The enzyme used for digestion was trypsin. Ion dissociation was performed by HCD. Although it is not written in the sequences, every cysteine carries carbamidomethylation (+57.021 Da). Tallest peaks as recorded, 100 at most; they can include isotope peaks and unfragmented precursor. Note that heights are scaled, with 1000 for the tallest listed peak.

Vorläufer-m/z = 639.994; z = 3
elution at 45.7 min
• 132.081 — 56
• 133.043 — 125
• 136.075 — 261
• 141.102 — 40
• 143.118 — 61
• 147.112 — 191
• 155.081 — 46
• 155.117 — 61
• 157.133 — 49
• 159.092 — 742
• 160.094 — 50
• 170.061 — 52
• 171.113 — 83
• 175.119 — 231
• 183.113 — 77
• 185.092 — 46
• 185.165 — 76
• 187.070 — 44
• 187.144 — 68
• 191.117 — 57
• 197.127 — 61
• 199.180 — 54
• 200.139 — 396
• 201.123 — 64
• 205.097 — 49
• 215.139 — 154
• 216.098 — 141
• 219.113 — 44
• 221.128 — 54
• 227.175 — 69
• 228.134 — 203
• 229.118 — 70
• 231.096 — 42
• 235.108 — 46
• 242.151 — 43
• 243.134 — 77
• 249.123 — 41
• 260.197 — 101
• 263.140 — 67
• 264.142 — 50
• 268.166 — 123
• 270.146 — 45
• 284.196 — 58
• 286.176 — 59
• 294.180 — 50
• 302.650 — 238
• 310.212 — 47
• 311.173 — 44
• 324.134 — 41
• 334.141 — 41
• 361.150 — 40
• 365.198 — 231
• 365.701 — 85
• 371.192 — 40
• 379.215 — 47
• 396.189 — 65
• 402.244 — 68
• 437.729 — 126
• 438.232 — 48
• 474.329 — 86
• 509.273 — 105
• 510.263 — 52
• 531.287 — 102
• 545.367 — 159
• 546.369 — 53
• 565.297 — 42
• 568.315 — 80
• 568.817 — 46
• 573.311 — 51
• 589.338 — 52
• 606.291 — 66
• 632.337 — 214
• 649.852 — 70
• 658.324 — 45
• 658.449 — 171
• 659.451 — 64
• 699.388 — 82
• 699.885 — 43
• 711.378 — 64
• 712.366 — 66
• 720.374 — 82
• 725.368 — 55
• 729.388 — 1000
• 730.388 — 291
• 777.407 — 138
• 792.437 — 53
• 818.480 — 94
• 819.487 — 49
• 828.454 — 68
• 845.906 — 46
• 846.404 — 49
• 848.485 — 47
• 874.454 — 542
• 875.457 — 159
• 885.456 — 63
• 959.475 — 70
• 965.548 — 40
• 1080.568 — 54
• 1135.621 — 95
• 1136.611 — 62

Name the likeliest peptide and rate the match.
  EGINIFLDGMVPTENLR (prob. 0.99)

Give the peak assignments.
{"175.119": "y1", "402.244": "y3", "531.287": "y4", "632.337": "y5", "729.388": "y6", "365.198": "y6++", "828.454": "y7", "187.070": "b2", "959.475": "b9", "711.378": "y6-H2O", "712.366": "y6-NH3", "396.189": "b4-H2O", "509.273": "b5-H2O", "510.263": "b5-NH3", "365.701": "y6++ iso1", "730.388": "y6 iso1"}